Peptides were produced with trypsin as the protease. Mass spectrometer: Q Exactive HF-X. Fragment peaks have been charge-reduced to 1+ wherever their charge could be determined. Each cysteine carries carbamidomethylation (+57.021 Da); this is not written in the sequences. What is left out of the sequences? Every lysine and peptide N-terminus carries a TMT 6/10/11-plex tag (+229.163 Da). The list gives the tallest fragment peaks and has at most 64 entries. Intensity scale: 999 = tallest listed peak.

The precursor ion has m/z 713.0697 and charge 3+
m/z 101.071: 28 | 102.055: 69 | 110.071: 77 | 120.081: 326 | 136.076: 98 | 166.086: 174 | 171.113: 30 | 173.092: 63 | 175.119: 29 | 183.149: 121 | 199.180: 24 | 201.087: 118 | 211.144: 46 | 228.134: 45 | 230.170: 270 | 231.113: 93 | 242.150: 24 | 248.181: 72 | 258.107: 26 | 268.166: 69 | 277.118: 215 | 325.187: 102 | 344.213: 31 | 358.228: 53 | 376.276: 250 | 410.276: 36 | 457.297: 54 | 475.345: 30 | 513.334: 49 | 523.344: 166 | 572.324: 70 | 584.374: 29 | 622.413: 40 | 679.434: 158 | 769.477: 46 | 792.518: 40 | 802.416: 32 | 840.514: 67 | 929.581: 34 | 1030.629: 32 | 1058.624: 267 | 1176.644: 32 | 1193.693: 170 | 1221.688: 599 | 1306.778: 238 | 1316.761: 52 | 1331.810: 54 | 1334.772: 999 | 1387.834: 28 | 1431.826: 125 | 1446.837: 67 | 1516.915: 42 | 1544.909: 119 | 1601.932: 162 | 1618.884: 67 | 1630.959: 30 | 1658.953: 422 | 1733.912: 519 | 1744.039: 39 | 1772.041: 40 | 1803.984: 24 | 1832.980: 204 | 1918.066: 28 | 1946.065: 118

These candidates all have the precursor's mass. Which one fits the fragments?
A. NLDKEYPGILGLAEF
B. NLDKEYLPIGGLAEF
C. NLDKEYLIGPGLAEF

The answer is B.

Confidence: 99%
Marked peaks: 102.055 is Imm-E, 120.081 is Imm-F, 136.076 is Imm-Y, 166.086 is y1, 171.113 is IG internal, 173.092 is AE-CO internal, 183.149 is LP-CO internal, 201.087 is AE internal, 211.144 is LP internal, 228.134 is IGG internal, 230.170 is tag ion, 242.150 is GLA internal, 268.166 is PIG internal, 277.118 is y2-H2O, 325.187 is PIGG internal, 344.213 is b1, 457.297 is b2, 572.324 is b3, 929.581 is b4, 1030.629 is a5, 1058.624 is b5, 1193.693 is a6, 1221.688 is b6, 1306.778 is a7, 1316.761 is b7-H2O, 1334.772 is b7, 1431.826 is b8, 1516.915 is a9, 1544.909 is b9, 1601.932 is b10, 1630.959 is a11, 1658.953 is b11, 1744.039 is a12, 1772.041 is b12